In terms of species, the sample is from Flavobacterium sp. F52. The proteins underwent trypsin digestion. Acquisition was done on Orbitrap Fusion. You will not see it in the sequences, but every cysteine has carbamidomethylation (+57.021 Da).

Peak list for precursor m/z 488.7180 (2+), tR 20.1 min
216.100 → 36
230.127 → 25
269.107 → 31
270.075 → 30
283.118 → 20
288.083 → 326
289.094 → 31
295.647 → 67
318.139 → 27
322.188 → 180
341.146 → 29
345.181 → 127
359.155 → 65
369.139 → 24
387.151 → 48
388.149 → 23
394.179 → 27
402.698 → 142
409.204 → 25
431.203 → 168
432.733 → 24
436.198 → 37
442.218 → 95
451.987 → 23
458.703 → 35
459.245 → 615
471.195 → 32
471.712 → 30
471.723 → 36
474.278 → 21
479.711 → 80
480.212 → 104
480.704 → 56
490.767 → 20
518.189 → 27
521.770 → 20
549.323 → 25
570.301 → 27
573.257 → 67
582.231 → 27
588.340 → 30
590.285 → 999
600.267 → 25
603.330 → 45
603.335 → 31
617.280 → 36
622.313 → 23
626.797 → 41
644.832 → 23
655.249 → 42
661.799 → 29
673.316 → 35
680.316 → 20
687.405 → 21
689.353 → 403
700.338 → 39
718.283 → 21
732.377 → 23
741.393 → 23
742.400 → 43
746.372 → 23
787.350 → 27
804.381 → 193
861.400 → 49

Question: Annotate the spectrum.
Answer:
y2	322.188
y3	459.245
y4	590.285
y4 2+	295.647
y5	689.353
y5 2+	345.181
y6	804.381
y6 2+	402.698
y7	861.400
y7 2+	431.203
b3	288.083
b4	387.151
b5	518.189
b6	655.249
y3-NH3	442.218
y4-NH3	573.257
y6-NH3	787.350
y6-NH3 2+	394.179
b3-H2O	270.075
b4-H2O	369.139
a4	359.155
parent-H2O 2+	479.711
int MH	269.107

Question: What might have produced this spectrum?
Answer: DGDVMHFR (confidence 0.99)